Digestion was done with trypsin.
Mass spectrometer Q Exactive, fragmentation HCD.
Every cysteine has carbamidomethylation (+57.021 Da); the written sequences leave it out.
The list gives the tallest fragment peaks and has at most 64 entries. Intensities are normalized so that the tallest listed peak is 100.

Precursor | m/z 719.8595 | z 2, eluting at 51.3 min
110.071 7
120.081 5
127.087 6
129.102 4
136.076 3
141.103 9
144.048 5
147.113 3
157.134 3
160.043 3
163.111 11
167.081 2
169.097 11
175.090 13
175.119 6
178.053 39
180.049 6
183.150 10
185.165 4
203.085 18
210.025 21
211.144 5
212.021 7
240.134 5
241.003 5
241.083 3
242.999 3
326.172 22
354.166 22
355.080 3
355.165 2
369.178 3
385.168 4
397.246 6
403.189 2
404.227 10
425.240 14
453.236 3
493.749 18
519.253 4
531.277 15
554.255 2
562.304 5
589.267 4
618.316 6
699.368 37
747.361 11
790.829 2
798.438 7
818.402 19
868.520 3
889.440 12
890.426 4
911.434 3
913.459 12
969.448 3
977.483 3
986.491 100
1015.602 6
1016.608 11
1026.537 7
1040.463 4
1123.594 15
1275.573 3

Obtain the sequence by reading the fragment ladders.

With m/z 719.8595 and charge 2+, the precursor has a neutral mass of 1437.704 Da.

The y ladder begins at 19.018 (water plus a proton) and is read from the C-terminus:
y1 175.119: +156.101 = R
y3 404.227: +229.108 = a gap consistent with Q + T
y4 519.253: +115.026 = D
y5 618.316: +99.063 = V
y6 747.361: +129.045 = E
y7 818.402: +71.041 = A
y8 889.440: +71.038 = A
y9 986.491: +97.051 = P
Step from the final y ion to the whole peptide (MH+): 452.22 = residues not identified by this step

The b ions, taken from the N-terminus, build up from a proton (1.007):
b 241.083: +240.076 = residues not identified by this step
b 354.166: +113.083 = L/I
b 453.236: +99.070 = V

The steps fix (240.076 Da)LVPAAEVD(229.108 Da)R, where a mass stands for residues that they leave open. L is written for L/I.

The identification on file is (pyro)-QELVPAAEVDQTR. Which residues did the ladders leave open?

The gap of 240.076 is (pyro)-QE, calculated 240.075.
The gap of 229.108 is QT, calculated 229.106.
Total: 1437.710 Da calculated, 1437.704 Da from the precursor.

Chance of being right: 0.99
Labelled peaks: 175.12 = y1 | 240.13 = PAA internal | 241.08 = b2 | 326.17 = a3 | 354.17 = b3 | 369.18 = PAAE internal | 404.23 = y3 | 425.24 = a4 | 453.24 = b4 | 493.75 = y9++ | 519.25 = y4 | 618.32 = y5 | 747.36 = y6 | 818.40 = y7 | 889.44 = y8 | 986.49 = y9